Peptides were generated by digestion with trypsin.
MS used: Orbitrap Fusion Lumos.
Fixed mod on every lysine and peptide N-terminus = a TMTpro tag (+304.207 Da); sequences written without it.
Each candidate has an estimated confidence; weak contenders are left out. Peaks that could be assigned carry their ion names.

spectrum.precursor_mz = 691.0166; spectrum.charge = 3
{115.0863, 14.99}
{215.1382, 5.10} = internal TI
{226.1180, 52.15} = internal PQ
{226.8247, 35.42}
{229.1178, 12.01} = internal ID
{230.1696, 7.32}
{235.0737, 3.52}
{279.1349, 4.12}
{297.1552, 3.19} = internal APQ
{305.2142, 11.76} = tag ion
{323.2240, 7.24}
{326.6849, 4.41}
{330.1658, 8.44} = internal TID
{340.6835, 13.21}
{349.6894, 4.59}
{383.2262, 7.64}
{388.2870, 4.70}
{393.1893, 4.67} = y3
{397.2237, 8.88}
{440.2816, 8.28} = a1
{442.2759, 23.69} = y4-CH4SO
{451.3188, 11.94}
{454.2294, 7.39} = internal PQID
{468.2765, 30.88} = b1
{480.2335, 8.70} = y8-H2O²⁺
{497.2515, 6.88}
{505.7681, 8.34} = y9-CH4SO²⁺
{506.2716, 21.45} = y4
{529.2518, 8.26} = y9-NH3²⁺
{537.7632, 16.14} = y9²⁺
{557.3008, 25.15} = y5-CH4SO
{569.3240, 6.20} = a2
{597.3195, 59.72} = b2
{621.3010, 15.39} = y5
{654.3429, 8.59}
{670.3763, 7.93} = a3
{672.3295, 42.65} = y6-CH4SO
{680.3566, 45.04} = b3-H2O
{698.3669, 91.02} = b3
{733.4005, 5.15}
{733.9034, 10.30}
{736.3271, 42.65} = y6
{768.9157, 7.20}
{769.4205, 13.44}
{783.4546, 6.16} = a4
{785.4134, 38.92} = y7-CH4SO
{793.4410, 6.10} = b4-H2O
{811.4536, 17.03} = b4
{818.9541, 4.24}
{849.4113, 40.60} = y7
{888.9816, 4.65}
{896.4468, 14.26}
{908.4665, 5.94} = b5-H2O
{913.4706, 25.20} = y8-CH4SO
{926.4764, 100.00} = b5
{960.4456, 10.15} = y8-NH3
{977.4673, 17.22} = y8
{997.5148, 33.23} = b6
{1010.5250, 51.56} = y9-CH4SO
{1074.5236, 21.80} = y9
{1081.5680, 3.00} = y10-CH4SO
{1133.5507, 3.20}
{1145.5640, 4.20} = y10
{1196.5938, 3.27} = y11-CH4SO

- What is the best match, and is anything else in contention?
  YETIDAPQIDDLM(+15.99)AR [very strong, 99%]